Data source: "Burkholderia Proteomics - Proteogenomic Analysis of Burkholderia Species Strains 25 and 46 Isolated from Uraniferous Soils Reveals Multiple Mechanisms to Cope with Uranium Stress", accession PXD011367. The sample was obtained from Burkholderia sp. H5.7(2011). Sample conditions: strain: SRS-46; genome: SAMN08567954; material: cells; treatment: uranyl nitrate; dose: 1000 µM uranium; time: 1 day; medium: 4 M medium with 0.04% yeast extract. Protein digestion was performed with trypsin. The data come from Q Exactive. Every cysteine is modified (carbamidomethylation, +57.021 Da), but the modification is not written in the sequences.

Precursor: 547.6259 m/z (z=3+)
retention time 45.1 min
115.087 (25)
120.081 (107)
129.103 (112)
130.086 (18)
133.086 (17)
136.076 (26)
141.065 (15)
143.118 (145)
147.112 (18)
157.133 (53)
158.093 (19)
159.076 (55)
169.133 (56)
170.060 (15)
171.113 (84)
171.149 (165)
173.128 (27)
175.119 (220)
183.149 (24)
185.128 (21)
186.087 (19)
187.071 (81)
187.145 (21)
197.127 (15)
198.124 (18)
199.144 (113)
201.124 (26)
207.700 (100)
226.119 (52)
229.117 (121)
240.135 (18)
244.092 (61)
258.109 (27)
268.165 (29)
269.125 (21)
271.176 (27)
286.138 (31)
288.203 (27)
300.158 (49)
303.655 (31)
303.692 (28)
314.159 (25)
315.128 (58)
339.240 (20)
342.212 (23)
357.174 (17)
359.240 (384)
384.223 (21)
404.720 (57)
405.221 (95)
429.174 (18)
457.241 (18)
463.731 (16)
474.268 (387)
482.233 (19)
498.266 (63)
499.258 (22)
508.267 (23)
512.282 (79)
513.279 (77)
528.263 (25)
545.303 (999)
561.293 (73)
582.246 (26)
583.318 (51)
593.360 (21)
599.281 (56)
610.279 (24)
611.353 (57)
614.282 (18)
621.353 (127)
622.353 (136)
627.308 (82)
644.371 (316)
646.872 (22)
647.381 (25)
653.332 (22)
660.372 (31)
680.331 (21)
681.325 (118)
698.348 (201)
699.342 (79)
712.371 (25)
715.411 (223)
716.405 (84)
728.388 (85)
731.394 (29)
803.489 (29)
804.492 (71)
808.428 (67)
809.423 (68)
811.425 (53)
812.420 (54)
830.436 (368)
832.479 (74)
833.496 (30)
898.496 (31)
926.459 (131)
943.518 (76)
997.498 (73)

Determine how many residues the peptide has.
Peptide length = 16 residues.

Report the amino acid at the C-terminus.
Arginine, R.

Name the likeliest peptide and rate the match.
1) VVGQNEAIDAVADAIR, probability 0.99

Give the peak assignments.
175.119 = y1; 288.203 = y2; 359.240 = y3; 474.268 = y4; 545.303 = y5; 644.371 = y6; 715.411 = y7; 830.436 = y8; 943.518 = y9; 199.144 = b2; 384.223 = b4; 498.266 = b5; 627.308 = b6; 698.348 = b7; 811.425 = b8; 926.459 = b9; 997.498 = b10; 158.093 = y1-NH3; 271.176 = y2-NH3; 342.212 = y3-NH3; 457.241 = y4-NH3; 812.420 = y8-H2O; 610.279 = b6-NH3; 680.331 = b7-H2O; 681.325 = b7-NH3; 171.149 = a2; 143.118 = AV-CO internal; 157.133 = AI-CO internal; 159.076 = DA-CO internal; 171.113 = AV internal; 185.128 = AI internal; 186.087 = GQ internal; 187.071 = DA internal; 201.124 = ID-CO internal; 229.117 = ID internal; 244.092 = NE internal; 258.109 = ADA internal; 286.138 = DAV internal; 300.158 = AID internal; 315.128 = NEA internal; 357.174 = DAVA internal; 429.174 = GQNE internal
Probable second peptide in the scan: RFFGIPLPQAPGNPK (3+), giving 147.112 = y1; 508.267 = b4; 512.282 = y5; 583.318 = y6; 621.353 = b5; 808.428 = y8